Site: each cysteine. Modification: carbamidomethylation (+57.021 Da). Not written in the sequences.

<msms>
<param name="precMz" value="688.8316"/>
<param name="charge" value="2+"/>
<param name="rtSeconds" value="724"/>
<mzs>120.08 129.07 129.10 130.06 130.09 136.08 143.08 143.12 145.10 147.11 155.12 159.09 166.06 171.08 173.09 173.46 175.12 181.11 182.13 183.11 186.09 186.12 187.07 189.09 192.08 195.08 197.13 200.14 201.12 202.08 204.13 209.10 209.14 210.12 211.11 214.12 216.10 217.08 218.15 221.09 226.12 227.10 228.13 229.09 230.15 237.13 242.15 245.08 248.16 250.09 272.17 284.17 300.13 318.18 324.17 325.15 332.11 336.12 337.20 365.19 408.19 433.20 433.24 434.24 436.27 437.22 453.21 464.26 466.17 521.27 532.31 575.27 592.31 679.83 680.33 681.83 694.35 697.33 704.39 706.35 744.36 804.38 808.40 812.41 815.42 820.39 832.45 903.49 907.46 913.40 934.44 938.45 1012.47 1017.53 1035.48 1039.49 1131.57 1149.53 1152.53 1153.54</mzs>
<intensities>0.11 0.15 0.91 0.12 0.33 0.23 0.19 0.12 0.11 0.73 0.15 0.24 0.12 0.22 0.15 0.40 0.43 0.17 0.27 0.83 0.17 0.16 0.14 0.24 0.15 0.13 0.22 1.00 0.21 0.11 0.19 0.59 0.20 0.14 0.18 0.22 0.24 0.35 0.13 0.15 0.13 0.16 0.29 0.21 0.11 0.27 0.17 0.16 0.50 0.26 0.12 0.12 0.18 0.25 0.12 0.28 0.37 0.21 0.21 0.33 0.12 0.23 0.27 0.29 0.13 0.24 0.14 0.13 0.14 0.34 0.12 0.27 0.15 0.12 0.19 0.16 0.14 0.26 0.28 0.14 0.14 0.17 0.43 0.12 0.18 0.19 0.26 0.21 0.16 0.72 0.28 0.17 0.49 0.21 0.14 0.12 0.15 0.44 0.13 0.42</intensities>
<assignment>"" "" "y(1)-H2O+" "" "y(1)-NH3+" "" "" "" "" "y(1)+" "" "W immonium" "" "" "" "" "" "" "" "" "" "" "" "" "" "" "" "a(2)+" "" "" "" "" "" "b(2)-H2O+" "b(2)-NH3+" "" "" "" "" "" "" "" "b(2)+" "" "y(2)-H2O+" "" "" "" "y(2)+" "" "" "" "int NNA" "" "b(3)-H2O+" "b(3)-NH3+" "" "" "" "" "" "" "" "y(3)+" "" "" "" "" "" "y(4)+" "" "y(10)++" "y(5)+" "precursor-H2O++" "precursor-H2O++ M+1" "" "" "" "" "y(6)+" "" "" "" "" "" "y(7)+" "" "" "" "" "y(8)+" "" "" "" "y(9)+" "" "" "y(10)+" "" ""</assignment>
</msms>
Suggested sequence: QVNTNNNASWTK - confident
Modified residues: none; Mass error: +0.4 ppm; Bond coverage: 10 of 11; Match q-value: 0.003; Neutral mass: 1375.649 Da

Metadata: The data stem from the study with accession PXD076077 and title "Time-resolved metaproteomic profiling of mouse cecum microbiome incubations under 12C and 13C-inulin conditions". The enzyme used for digestion was trypsin. Note that the data were acquired on Orbitrap Fusion with HCD fragmentation.